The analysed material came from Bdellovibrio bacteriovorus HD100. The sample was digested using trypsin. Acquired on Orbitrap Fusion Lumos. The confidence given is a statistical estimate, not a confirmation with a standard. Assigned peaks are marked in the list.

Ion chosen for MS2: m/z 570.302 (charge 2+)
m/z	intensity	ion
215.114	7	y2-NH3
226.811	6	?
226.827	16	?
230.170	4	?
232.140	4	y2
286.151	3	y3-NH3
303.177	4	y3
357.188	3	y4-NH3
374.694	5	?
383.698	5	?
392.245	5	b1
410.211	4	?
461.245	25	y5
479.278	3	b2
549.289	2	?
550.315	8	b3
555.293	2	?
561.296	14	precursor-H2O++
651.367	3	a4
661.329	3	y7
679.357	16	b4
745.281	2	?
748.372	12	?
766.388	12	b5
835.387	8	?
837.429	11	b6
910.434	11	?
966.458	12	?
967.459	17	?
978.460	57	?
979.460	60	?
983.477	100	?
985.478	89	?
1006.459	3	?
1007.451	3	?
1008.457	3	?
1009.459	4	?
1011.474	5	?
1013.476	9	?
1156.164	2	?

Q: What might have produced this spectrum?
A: (+304.21)-SSAESAAGR
Match confidence: 0.99

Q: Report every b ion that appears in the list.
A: b1, b2, b3, b4, b5 and b6.